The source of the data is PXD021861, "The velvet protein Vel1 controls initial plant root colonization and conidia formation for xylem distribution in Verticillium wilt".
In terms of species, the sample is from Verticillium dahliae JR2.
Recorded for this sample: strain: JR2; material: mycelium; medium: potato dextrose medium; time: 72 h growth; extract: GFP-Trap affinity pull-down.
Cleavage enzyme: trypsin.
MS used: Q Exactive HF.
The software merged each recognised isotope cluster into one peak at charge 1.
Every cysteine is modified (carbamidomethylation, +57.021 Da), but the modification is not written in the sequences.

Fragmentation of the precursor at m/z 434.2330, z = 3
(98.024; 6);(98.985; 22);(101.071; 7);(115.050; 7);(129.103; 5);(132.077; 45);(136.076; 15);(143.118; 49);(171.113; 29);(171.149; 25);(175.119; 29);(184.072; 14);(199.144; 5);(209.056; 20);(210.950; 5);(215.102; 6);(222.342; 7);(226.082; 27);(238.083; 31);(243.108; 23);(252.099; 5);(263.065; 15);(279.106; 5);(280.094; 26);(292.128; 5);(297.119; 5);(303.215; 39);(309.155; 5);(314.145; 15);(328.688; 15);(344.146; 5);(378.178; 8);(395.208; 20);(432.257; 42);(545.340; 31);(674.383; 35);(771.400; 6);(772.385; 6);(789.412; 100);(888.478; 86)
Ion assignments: y1 +R 175.119, y2 +K 303.215, y3 +E 432.257, y4 +I 545.340, y5 +E 674.383, y6 +D 789.412, y6^2 395.208, y7 +V 888.478, b2 +NQ 243.108, b3 +A 314.145, y5-H2O^2 328.688, y6-H2O 771.400, y6-NH3 772.385, b2-NH3 226.082, b3-NH3 297.119, internal AV-CO 143.118, internal AV 171.113, internal VV-CO 171.149, internal VV 199.144, internal VD 215.102, internal VDE 344.146, imm. Q 101.071
Peptide candidates: {"NQAVVDEIEKR": 0.99}
Modifications: none
Chemical formula: C54H93N17O20
Explained intensity: 71%
Bond coverage: 9 of 10
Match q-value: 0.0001
Protein match: ATP synthase subunit d, mitochondrial (BJF96_g8769, A0A2J8CPM4)
Position in protein: 64-74
Taxon: Verticillium dahliae
Observed mass: 1299.677 Da
Residues whose order the peaks leave open: N1-Q2